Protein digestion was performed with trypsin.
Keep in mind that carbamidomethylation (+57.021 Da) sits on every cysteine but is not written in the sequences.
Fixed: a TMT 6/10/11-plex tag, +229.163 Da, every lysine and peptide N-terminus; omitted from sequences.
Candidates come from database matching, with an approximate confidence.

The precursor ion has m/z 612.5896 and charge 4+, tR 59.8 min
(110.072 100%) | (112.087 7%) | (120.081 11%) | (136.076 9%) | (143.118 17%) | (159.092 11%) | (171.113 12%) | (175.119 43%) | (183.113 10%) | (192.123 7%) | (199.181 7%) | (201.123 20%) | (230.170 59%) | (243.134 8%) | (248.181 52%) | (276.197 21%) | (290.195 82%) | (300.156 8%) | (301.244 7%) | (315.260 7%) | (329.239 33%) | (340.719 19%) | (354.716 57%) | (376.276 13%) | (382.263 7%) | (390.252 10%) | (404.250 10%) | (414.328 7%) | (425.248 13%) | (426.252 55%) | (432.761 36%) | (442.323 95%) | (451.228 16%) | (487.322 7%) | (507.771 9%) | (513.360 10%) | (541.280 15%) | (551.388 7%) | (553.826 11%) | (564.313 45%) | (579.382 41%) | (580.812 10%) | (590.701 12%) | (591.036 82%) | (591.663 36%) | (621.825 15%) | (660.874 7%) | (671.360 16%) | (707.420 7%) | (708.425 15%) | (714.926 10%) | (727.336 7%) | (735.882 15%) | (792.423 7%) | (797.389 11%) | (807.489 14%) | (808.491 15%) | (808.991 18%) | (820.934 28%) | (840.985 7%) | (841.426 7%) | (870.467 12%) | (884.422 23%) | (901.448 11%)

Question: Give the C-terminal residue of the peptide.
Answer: Arginine [R].

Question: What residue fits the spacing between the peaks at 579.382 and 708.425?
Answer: Spacing 129.043 -> glutamate (E), residue mass 129.043.

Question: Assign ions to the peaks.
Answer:
175.119  y1
901.448  y8
451.228  y8(2+)
507.771  y9(2+)
564.313  y10(2+)
621.825  y11(2+)
671.360  y12(2+)
735.882  y13(2+)
792.423  y14(2+)
820.934  y15(2+)
870.467  y16(2+)
329.239  b1
442.323  b2
579.382  b3
290.195  b3(2+)
708.425  b4
354.716  b4(2+)
807.489  b5
404.250  b5(2+)
432.761  b6(2+)
553.826  b8(2+)
660.874  b10(2+)
797.389  y7-17
884.422  y8-17
301.244  a1
414.328  a2
551.388  a3
143.118  int. GL-28
171.113  int. GL
183.113  int. IS-18
201.123  int. IS
243.134  int. LE
300.156  int. GLE
110.072  H immonium
112.087  R-17 immonium
230.170  intact tag
808.491  b5 iso1

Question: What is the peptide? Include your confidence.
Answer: VIHEVGLEVDLISGPEEARR
Confidence in the match: secure